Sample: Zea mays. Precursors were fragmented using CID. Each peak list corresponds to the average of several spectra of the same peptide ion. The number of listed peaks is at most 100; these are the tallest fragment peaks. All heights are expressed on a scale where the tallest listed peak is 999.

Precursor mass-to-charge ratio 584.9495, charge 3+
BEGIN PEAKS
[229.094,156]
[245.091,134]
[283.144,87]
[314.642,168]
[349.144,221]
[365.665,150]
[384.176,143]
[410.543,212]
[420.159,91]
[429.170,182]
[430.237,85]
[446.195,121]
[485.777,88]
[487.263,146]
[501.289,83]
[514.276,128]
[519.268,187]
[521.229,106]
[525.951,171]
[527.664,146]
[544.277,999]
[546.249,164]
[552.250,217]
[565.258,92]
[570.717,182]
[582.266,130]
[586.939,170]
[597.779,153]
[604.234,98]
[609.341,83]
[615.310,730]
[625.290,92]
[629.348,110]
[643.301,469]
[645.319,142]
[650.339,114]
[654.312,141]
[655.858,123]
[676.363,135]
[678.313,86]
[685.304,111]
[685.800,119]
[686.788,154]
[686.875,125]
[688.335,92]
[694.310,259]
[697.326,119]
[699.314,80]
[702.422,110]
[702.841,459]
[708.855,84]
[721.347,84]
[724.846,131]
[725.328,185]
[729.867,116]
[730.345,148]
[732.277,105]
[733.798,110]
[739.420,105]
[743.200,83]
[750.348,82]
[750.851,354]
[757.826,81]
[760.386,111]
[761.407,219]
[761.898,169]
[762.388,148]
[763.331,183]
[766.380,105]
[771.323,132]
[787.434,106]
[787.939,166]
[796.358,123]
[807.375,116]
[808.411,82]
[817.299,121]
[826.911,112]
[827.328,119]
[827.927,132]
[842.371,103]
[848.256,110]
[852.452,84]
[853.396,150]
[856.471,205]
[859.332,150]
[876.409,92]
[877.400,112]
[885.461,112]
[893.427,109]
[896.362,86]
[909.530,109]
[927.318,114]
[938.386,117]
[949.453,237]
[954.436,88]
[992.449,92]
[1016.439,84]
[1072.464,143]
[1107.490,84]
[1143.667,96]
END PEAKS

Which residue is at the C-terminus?
R, arginine.

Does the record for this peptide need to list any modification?
Negative.

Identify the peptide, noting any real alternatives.
ANYPPYGIDFAGGPTGR (prob. 99%)

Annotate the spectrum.
544.277 [y_6]; 615.310 [y_7]; 643.301 [int(PPYGID)]; 702.841 [y_14^2]; 349.144 [b_3]; 763.331 [b_7]; 429.170 [b_4-17]; 546.249 [int(PYGID)]; 762.388 [y_8]; 487.263 [y_5]; 645.319 [y_13-18^2]; 654.312 [y_13^2]; 446.195 [b_4]; 877.400 [y_9]; 521.229 [int(YPPY)]; 876.409 [b_8]; 430.237 [y_4]